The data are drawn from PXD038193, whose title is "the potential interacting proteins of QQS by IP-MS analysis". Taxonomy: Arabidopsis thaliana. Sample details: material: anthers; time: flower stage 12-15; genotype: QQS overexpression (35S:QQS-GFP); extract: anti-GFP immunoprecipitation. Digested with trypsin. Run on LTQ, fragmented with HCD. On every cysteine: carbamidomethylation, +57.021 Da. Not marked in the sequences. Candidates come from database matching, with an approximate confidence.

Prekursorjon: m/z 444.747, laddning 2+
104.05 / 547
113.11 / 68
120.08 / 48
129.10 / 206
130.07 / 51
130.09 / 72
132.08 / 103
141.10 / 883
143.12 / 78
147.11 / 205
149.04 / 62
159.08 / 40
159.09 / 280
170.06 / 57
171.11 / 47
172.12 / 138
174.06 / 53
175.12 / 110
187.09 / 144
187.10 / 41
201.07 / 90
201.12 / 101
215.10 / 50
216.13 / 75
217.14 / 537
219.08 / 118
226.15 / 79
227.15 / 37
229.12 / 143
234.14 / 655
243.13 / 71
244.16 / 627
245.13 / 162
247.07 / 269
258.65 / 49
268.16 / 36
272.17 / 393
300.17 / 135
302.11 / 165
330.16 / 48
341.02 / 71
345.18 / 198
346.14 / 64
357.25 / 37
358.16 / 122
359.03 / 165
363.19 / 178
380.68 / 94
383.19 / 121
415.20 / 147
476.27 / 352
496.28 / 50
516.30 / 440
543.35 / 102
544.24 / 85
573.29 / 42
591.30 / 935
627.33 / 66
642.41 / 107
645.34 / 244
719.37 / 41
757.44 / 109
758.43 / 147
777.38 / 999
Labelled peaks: 147.11 y(1) +K | 244.16 y(2) +P | 357.25 y(3) +I | 543.35 y(5) +VS | 272.17 y(5) 2+ | 642.41 y(6) +V | 757.44 y(7) +D | 247.07 b(2) +MD | 346.14 b(3) +V | 645.34 b(6) +VSI | 129.10 y(1)-H2O | 130.09 y(1)-NH3 | 226.15 y(2)-H2O | 627.33 b(6)-H2O | 219.08 a(2) | 104.05 imm(M)
Leading candidate: MDVVSIPK
Match probability: 98%
Modified residues: none | Theoretical neutral mass: 887.4786 Da | Intensity explained: 27% | Cleavages seen: 6 of 7 | Specificity: one end was not made by the enzyme